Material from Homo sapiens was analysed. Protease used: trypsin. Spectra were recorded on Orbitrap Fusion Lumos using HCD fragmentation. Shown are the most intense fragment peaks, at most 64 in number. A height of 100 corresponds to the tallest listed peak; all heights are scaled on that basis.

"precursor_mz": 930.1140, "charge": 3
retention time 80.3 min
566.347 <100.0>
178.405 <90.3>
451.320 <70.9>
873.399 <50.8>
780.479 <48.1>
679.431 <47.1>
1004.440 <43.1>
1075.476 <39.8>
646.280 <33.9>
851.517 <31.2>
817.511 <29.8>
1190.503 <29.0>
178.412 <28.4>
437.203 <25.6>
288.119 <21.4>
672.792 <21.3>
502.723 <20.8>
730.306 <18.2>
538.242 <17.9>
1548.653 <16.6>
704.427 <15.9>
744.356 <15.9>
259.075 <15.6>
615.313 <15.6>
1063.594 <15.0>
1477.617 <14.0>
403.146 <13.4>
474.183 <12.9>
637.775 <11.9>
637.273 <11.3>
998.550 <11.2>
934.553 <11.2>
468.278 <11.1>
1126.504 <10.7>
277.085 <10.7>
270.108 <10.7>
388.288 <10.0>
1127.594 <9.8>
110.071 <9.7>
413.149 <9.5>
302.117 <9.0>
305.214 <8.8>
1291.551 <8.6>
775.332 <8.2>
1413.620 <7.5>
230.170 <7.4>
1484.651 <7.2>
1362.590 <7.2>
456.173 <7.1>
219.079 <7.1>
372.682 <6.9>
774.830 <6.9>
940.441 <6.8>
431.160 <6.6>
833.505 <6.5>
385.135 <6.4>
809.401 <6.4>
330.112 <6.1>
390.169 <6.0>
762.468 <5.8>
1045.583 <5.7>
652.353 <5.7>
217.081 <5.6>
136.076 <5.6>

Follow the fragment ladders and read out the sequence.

Precursor: m/z 930.1140; charge: 3+; neutral mass: 2787.320 Da.

Here is the y series, read from the C-terminus and starting from water plus a proton (19.018):
y1 451.320: +432.302 = K(+304.21)
y2 566.347: +115.027 = D
y3 679.431: +113.084 = L/I
y4 780.479: +101.048 = T
y5 851.517: +71.038 = A
y6 998.550: +147.033 = M(+15.99)
y7 1127.594: +129.044 = E
The last y ion falls 1660.73 short of MH+, which corresponds to an unassigned stretch

b-ion ladder, read starting at the N-terminus, from a single proton (1.007):
b1 468.278: +467.271 = Y with the terminal +304.21
b2 615.313: +147.035 = M(+15.99)
b3 744.356: +129.043 = E
b4 873.399: +129.043 = E
b5 1004.440: +131.041 = M
b6 1075.476: +71.036 = A
b7 1190.503: +115.027 = D
b8 1291.551: +101.048 = T
b9 1362.590: +71.039 = A
b10 1477.617: +115.027 = D
b11 1548.653: +71.036 = A

Across the two ladders, b 1548.653 to the complement of y 1127.594: 113.09 = L/I

(+304.21)-YM(+15.99)EEMADTADAIEM(+15.99)ATLDK(+304.21) is the matched peptide, and its calculated mass is 2787.315 Da. These steps cannot tell L from I.

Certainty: 0.99
Peaks accounted for: immonium Y (136.076); internal-DT (217.081); internal-M(+15.99)A (219.079); internal-M(+15.99)E-H2O (259.075); internal-ADT-H2O (270.108); internal-M(+15.99)E (277.085); internal-ADT (288.119); cleaved tag (305.214); internal-IEM(+15.99) (390.169); internal-DTAD (403.146); y1+ (451.320); b1+ (468.278); y2+ (566.347); b2+ (615.313); y3+ (679.431); b3+ (744.356); y4-H2O+ (762.468); y4+ (780.479); b4-CH4SO+ (809.401); y5-H2O+ (833.505); y5+ (851.517); b4+ (873.399); y6-CH4SO+ (934.553); b5-CH4SO+ (940.441); y6+ (998.550); b5+ (1004.440); y7-CH4SO+ (1063.594); b6+ (1075.476); b7-CH4SO+ (1126.504); y7+ (1127.594); b7+ (1190.503); b8+ (1291.551); b9+ (1362.590); b10-CH4SO+ (1413.620); b10+ (1477.617); b11-CH4SO+ (1484.651); b11+ (1548.653)